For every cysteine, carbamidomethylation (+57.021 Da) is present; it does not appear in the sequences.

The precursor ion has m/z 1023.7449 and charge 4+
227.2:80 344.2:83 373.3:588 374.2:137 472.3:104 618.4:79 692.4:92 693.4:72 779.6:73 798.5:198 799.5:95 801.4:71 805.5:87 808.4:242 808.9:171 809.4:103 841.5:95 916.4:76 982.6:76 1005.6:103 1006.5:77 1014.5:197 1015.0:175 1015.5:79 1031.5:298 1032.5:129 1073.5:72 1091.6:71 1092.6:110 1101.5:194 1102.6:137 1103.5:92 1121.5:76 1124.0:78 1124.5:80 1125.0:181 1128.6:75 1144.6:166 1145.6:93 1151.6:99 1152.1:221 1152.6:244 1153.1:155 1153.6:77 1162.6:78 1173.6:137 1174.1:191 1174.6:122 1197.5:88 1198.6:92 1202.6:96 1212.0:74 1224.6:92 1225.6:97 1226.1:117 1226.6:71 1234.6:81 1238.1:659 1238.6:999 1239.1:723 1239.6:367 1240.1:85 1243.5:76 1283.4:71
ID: ALDRCSEGSFLLTTFPRPVTVEPMDQLDDEEGLPEK
Estimated confidence: fairly high, 90%
Alternatives: nothing close
Calculated mass: 4090.9504 Da
Precursor mass error: +0.0 ppm
Backbone bonds with an ion: 7 of 35
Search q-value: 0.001
Protein: Non-POU domain-containing octamer-binding protein (NONO, Q15233)
Position in protein: 204-239
Precursor neutral mass: 4090.950 Da
Stretches of unproven order: A1-F15, P16-E22, P23-Q26, E30-L33, P34-K36
Fragment annotation:
- 373.3: y3
- 374.2: y3 13C
- 801.4: y7
- 808.4: y14^2
- 916.4: y8
- 1014.5: y9-NH3
- 1031.5: y9
- 1032.5: y9 13C
- 1144.6: y10
- 1145.6: y10 13C
- 1197.5: y21^2
- 1239.1: b22^2

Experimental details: The sample was sourced from Homo sapiens. Digestion was done with trypsin. Instrument used: Orbitrap Fusion Lumos. Fragmentation used: HCD. Expect fragment mass errors of up to 0.5 m/z.